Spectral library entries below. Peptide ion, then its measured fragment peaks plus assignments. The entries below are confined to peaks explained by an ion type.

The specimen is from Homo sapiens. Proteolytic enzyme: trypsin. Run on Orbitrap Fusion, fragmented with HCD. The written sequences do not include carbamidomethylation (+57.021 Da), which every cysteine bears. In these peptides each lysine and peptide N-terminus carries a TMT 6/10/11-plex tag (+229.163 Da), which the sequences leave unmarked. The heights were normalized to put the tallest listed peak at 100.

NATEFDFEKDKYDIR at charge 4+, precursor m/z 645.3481
120.081 24 imm F | 158.092 4 y1-NH3 | 175.118 34 y1 |
230.169 52 tag ion | 271.176 4 y2-NH3 | 288.202 100 y2 |
344.214 17 b1 | 415.250 5 b2 | 462.277 4 y5++ |
516.298 4 b3 | 557.984 11 y9+++ | 636.359 6 int. DKY |
764.400 32 b13+++ | 828.430 4 b10++ | 907.433 14 b6
Chance of being right: 0.99

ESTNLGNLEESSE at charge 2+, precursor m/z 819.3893
147.076 8 int. SS-CO | 148.060 37 y1 | 157.061 4 int. SS-H2O |
172.072 7 int. GN | 175.071 12 int. SS | 200.140 5 int. NL-CO |
215.139 5 int. LE-CO | 217.082 17 y2-H2O | 228.134 6 int. NL |
230.171 14 tag ion | 235.092 33 y2 | 241.082 9 int. EE-H2O |
243.134 15 int. LE | 259.092 11 int. EE | 285.155 9 int. NLG |
304.114 5 y3-H2O | 322.124 5 y3 | 359.213 14 b1 |
446.243 12 b2 | 519.296 5 a3 | 529.285 5 b3-H2O |
547.292 19 b3 | 633.341 10 a4 | 643.327 6 b4-H2O |
661.335 100 b4 | 746.424 17 a5 | 774.419 39 b5 |
814.418 6 b6-NH3 | 831.442 42 b6 | 917.491 19 a7 |
945.483 94 b7 | 1030.569 6 a8 | 1058.568 18 b8 |
1170.575 5 b9-NH3 | 1187.605 12 b9
Chance of being right: 0.99

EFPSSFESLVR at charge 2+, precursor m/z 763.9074
120.080 49 imm F | 158.092 11 y1-NH3 | 173.128 5 int. SL-CO |
175.119 58 y1 | 185.092 5 int. PS | 201.122 6 int. SL |
230.170 100 tag ion | 257.160 5 y2-NH3 | 331.216 24 a1 |
359.209 54 b1 | 474.302 16 y4 | 478.285 10 a2 |
506.279 19 b2 | 690.358 5 b4 | 754.904 4 parent-H2O++ |
759.394 7 b5-H2O | 777.391 12 b5 | 924.472 10 b6 |
1021.531 26 y9 | 1053.507 8 b7 | 1122.524 5 b8-H2O |
1140.535 11 b8 | 1168.600 21 y10
Chance of being right: 0.99